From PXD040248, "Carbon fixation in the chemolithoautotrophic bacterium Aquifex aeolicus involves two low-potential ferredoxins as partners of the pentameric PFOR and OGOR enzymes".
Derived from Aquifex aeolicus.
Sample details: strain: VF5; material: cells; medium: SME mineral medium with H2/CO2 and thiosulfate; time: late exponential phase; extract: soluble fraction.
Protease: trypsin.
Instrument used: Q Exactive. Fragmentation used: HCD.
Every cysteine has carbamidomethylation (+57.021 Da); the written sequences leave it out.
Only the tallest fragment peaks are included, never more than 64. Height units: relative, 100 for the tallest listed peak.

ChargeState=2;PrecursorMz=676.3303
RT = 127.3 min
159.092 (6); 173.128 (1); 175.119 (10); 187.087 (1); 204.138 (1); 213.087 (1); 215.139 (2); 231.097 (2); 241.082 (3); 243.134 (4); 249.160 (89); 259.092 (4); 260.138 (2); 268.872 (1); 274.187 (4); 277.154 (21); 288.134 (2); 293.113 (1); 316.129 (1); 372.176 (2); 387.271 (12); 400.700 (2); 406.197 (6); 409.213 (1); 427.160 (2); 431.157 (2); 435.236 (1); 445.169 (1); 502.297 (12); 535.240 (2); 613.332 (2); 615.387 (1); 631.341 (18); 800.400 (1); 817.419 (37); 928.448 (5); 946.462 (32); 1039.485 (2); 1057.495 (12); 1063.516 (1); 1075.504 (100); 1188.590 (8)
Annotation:
mz,ion
175.119,y1 +R
274.187,y2 +V
387.271,y3 +L
502.297,y4 +D
631.341,y5 +E
817.419,y6 +W
409.213,y6 2+
946.462,y7 +E
1075.504,y8 +E
1188.590,y9 +I
277.154,b2 +YI
406.197,b3 +E
535.240,b4 +E
613.332,y5-H2O
800.400,y6-NH3
400.700,y6-NH3 2+
928.448,y7-H2O
1057.495,y8-H2O
249.160,a2
215.139,int. IE-CO
231.097,int. EE-CO
241.082,int. EE-H2O
243.134,int. IE
259.092,int. EE
288.134,int. EW-CO
316.129,int. EW
372.176,int. IEE
427.160,int. EEW-H2O
431.157,int. WED
445.169,int. EEW
159.092,immonium W
Best match: YIEEWEDLVR
Confidence in the match: 0.99
Competing matches: none close
Modifications: none
Elemental formula: C62H90N14O20
Calculated monoisotopic mass: 1350.6456 Da
Explained intensity: 97%
Backbone bonds with an ion: 9 of 9
Protein: DNA-directed RNA polymerase subunit beta (rpoB, O67762)
Taxon: Aquifex aeolicus
Observed mass: 1350.646 Da
Order not fixed by the main ion series: none